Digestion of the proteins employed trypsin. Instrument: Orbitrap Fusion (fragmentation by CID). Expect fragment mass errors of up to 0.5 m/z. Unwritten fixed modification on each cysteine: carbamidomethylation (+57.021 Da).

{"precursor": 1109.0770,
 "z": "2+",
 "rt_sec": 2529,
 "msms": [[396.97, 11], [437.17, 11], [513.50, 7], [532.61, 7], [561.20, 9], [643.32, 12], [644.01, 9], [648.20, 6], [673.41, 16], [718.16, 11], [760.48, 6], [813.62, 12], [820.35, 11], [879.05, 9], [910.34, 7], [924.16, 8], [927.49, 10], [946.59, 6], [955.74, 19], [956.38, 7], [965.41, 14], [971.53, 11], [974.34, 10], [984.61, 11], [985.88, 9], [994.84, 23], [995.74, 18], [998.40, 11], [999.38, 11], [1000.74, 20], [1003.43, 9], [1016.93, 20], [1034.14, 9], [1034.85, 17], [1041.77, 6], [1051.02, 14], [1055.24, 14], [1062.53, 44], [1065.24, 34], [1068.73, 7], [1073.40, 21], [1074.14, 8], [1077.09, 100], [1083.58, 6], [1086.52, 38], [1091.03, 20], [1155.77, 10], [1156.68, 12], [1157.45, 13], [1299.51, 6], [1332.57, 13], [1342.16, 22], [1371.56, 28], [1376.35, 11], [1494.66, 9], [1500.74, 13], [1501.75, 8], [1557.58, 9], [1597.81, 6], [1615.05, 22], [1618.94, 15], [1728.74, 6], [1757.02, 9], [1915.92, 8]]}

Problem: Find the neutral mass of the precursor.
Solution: First m/z − 1.00728, then × 2: 2216.139 Da.

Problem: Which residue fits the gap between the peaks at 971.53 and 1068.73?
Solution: The separation is 97.20, consistent with proline (P) at residue mass 97.05.

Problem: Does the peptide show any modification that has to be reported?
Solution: Yes. Modification list: oxidation on M3.

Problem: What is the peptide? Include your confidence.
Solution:
  AIM(ox)EAADKTDSPVIVQASAGAR (confidence 0.99)

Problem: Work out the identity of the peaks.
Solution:
* 643.32 = y7-NH3
* 673.41 = b13(2+)
* 718.16 = b7
* 879.05 = y18(2+) or b17(2+)
* 971.53 = y10
* 1016.93 = y20(2+)
* 1062.53 = b10
* 1068.73 = y11
* 1155.77 = y12
* 1371.56 = y14
* 1557.58 = b15
* 1597.81 = y16-NH3
* 1615.05 = y16
* 1757.02 = y18 or b17

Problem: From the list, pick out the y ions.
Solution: y10, y11, y12, y14, y16 and y20.

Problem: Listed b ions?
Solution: b7, b10, b13 and b15.

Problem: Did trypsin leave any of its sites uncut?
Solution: Missed cleavage count: 1; located after K8.

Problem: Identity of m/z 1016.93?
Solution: It is y20(2+) at m/z 1016.93: the last 20 residues (MEAADKTDSPVIVQASAGAR), charge 2+.